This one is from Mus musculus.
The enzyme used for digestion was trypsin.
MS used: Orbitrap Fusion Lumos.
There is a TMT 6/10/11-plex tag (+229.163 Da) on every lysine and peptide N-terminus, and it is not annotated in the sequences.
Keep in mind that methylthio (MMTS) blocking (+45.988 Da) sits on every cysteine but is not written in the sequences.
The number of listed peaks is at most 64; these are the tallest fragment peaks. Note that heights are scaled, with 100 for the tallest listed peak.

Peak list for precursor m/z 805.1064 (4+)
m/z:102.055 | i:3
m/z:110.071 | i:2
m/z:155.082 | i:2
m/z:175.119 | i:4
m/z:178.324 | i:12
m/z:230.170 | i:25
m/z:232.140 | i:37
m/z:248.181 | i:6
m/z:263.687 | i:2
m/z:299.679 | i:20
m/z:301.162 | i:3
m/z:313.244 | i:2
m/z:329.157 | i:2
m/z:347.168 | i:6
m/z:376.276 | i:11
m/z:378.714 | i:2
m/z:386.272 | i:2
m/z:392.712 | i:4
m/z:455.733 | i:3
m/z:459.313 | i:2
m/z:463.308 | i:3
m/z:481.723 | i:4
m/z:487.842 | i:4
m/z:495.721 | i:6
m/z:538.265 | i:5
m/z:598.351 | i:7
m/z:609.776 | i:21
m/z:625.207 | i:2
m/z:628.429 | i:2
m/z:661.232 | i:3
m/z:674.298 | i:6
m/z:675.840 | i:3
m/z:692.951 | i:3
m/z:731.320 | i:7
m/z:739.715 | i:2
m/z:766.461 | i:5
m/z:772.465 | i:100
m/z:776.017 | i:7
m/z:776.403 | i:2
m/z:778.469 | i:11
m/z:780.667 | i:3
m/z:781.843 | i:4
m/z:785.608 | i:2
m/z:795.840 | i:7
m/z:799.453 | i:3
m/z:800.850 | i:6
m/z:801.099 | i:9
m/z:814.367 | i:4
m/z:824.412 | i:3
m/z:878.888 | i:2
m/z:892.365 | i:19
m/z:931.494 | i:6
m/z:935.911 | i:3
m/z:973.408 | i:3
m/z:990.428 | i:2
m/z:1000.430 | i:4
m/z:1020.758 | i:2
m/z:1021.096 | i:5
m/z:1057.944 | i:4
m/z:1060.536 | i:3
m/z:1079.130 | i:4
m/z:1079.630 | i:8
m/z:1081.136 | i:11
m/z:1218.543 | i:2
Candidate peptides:
1. RPDGEGCIDENECQTKPGICEN(+0.98)GR (secure)
Theoretical neutral mass: 3216.3842 Da | Precursor error: +3.8 ppm | Intensity explained: 50% | Bonds covered: 15 of 23 | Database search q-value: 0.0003 | Protein: Fibrillin-1 (Fbn1, Q61554) | Measured neutral mass: 3216.396 Da
Fragment annotation: 102.06 (E immonium) | 155.08 (PG internal) | 175.12 (y_1) | 230.17 (cleaved tag) | 232.14 (y_2) | 299.68 (b_3 2+) | 329.16 (y_3-H2O) | 347.17 (y_3) | 386.27 (b_1) | 392.71 (b_5 2+) | 459.31 (TK internal) | 495.72 (b_7 2+) | 598.35 (b_3) | 609.78 (b_9 2+) | 625.21 (y_5) | 661.23 (PGICEN(+0.98) internal) | 674.30 (b_10 2+) | 675.84 (y_10 2+) | 731.32 (b_11 2+) | 776.02 (b_16 3+) | 795.84 (b_12 2+) | 800.85 (precursor-NH3 4+) | 801.10 (precursor-NH3 4+ 13C) | 814.37 (y_12 2+) | 824.41 (b_6-NH3) | 878.89 (y_13 2+) | 892.37 (y_8) | 935.91 (y_14 2+) | 973.41 (b_7-NH3) | 990.43 (b_7) | 1000.43 (y_15 2+) | 1057.94 (y_16 2+) | 1218.54 (b_9)